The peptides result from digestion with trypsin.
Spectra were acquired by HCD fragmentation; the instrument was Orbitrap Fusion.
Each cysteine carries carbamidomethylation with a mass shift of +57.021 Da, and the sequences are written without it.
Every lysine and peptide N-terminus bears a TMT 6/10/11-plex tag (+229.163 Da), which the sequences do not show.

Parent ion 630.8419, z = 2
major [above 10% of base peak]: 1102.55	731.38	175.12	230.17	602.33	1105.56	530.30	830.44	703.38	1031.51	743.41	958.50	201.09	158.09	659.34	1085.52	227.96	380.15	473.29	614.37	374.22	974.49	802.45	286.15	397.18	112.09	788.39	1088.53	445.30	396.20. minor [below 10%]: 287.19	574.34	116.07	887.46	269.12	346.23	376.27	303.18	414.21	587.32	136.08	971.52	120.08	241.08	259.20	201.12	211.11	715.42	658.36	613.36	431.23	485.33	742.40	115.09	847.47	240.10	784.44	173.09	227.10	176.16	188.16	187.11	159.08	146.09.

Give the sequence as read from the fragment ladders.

The precursor at m/z 630.8419 with charge 2+ has a neutral mass of 1259.669 Da.

In the y series, reading runs from the C-terminus and begins at water plus a proton (19.018):
y1 175.12: +156.10 = R
y2 303.18: +128.06 = Q
y3 431.23: +128.05 = Q
y4 530.30: +99.07 = V
y5 659.34: +129.04 = E
y6 788.39: +129.05 = E
y7 887.46: +99.07 = V
y8 974.49: +87.03 = S
Subtracting the last y ion from MH+: 286.19 = G with the terminal +229.16

We read the b series from the N-terminus, starting from a proton (1.007):
b1 287.19: +286.18 = G with the terminal +229.16
b2 374.22: +87.03 = S
b3 473.29: +99.07 = V
b4 602.33: +129.04 = E
b5 731.38: +129.05 = E
b6 830.44: +99.06 = V
b7 958.50: +128.06 = Q
The gap from the last b ion to the whole peptide (MH+, less water) is 284.17, which corresponds to a gap, perhaps Q + R

GSVEEVQQR matches; calculated mass 1259.667 Da.

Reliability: very high, 99%
Explained peaks: 112.09 = immonium R-NH3, 158.09 = y1-NH3, 175.12 = y1, 187.11 = SV internal, 230.17 = intact tag, 259.20 = a1, 286.15 = y2-NH3, 287.19 = b1, 303.18 = y2, 346.23 = a2, 374.22 = b2, 414.21 = y3-NH3, 431.23 = y3, 445.30 = a3, 473.29 = b3, 530.30 = y4, 574.34 = a4, 602.33 = b4, 659.34 = y5, 703.38 = a5, 731.38 = b5, 788.39 = y6, 802.45 = a6, 830.44 = b6, 887.46 = y7, 958.50 = b7, 974.49 = y8